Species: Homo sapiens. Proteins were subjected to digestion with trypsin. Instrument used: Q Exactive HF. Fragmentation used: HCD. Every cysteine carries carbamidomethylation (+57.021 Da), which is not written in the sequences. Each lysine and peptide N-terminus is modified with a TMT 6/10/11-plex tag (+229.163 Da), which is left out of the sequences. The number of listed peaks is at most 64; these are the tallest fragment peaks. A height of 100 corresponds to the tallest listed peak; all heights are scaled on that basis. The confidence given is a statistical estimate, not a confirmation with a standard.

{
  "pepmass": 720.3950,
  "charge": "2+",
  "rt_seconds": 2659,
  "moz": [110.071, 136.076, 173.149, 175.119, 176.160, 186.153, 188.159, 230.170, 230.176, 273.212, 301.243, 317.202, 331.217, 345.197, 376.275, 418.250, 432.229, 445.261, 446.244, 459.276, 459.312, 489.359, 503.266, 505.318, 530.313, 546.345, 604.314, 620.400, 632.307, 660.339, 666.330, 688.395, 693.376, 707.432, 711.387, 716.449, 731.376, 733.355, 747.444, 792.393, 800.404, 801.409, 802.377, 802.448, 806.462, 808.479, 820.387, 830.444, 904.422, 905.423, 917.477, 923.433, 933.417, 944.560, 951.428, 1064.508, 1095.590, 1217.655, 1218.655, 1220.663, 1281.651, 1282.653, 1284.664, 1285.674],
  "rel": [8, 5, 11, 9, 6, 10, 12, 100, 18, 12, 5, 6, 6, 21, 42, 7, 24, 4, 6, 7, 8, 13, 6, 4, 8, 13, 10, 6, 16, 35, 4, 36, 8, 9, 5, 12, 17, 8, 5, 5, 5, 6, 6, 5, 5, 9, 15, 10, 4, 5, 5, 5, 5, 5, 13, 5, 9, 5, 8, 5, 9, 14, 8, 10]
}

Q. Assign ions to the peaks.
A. y1 (376.275) | y2 (489.359) | y3 (620.400) | y4 (707.432) | y5 (808.479) | y8 (1095.590) | b1 (345.197) | b2 (446.244) | b3 (503.266) | b4 (632.307) | b5 (733.355) | b6 (820.387) | b7 (951.428) | b8 (1064.508) | b6-H2O (802.377) | b7-H2O (933.417) | a1 (317.202) | a2 (418.250) | a4 (604.314) | a6 (792.393) | a7 (923.433) | precursor-H2O²⁺ (711.387) | intact tag (230.170)

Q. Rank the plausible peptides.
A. DTGETSMLK
Assignment confidence: 99%